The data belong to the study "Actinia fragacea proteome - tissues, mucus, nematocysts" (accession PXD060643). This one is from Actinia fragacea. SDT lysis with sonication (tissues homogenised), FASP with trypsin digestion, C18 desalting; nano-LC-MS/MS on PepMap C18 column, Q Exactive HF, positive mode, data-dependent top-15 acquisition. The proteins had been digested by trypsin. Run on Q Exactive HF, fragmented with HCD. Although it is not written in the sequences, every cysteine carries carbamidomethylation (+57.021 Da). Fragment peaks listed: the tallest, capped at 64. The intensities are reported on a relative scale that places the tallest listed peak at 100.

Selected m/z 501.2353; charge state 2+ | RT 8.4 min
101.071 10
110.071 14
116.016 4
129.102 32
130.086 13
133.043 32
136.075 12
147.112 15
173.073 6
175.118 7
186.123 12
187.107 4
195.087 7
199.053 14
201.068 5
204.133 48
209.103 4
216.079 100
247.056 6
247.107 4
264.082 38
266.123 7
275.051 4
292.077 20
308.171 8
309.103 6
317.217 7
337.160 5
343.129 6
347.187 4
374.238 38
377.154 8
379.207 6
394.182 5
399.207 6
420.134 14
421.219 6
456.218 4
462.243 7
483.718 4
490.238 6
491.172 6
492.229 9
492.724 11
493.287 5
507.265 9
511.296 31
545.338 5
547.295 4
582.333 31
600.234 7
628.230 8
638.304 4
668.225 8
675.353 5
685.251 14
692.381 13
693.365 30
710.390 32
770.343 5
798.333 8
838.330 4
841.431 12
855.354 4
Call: CMQAHGIGK (near certain, 99%)
Molecular formula: C40H68N14O12S2
Error: -2.2 ppm
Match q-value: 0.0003
Measured neutral mass: 1000.456 Da
Peak annotations: 147.112 -> y1; 204.133 -> y2; 317.217 -> y3; 374.238 -> y4; 511.296 -> y5; 582.333 -> y6; 710.390 -> y7; 841.431 -> y8; 421.219 -> y8(2+); 292.077 -> b2; 420.134 -> b3; 491.172 -> b4; 628.230 -> b5; 685.251 -> b6; 343.129 -> b6(2+); 798.333 -> b7; 855.354 -> b8; 129.102 -> y1-H2O; 130.086 -> y1-NH3; 186.123 -> y2-H2O; 187.107 -> y2-NH3; 693.365 -> y7-NH3; 347.187 -> y7-NH3(2+); 668.225 -> b6-NH3; 838.330 -> b8-NH3; 133.043 -> a1; 264.082 -> a2; 600.234 -> a5; 770.343 -> a7; 492.229 -> precursor-H2O(2+); 492.724 -> precursor-NH3(2+); 195.087 -> internal-HG; 209.103 -> internal-AH; 266.123 -> internal-AHG; 308.171 -> internal-HGI; 337.160 -> internal-QAH; 379.207 -> internal-AHGI; 394.182 -> internal-QAHG; 101.071 -> immonium Q; 110.071 -> immonium H